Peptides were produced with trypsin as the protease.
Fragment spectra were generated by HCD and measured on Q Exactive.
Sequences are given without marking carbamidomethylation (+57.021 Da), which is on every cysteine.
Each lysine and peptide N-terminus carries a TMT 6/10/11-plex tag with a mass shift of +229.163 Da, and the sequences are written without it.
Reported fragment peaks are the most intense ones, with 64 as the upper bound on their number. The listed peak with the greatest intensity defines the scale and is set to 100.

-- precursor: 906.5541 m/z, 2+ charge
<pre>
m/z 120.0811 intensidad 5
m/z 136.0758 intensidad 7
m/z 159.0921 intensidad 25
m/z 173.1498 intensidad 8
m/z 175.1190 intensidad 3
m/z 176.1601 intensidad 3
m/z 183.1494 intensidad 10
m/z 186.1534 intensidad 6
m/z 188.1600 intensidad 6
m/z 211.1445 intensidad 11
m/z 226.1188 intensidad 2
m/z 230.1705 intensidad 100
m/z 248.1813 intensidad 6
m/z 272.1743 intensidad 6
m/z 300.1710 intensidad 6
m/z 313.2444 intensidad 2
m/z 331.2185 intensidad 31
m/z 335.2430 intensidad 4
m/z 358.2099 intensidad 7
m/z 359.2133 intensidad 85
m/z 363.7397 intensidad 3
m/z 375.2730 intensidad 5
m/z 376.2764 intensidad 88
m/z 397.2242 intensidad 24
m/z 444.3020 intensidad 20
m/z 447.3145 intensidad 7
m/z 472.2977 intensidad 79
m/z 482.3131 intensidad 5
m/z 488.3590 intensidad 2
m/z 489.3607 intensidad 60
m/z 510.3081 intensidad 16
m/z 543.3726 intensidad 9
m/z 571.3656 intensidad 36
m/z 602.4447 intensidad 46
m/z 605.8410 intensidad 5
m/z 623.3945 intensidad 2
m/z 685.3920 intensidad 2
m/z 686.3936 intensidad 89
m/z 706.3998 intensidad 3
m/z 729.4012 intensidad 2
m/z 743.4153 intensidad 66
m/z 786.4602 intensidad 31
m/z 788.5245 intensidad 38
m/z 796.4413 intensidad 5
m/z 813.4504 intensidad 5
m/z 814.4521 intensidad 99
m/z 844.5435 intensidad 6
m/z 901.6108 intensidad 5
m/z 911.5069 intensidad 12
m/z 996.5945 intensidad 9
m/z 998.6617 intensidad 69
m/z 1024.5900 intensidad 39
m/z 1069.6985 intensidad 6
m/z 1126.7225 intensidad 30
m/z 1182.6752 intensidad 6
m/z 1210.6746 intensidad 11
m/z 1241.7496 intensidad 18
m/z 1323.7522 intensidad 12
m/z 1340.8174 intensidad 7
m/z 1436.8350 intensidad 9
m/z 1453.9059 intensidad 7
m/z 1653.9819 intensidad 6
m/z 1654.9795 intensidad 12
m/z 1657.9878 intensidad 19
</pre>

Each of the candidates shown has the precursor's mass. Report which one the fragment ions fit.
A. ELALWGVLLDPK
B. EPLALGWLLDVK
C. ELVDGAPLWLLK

C

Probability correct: 99%
Labelled peaks:
ion	m/z
Imm-W	159.0921
int(PL-CO)	183.1494
int(PL)	211.1445
int(GAP)	226.1188
cleaved tag	230.1705
int(LW-CO)	272.1743
int(LW)	300.1710
a1	331.2185
b1	359.2133
y1	376.2764
int(PLW)	397.2242
a2	444.3020
b2	472.2977
y2	489.3607
int(PLWL)	510.3081
a3	543.3726
b3	571.3656
y3	602.4447
int(PLWLL)	623.3945
b4	686.3936
b5	743.4153
a6	786.4602
y4	788.5245
b6-H2O	796.4413
b6	814.4521
y5	901.6108
b7	911.5069
a8	996.5945
y6	998.6617
b8	1024.5900
y7	1069.6985
y8	1126.7225
a9	1182.6752
b9	1210.6746
y9	1241.7496
b10	1323.7522
y10	1340.8174
b11	1436.8350
y11	1453.9059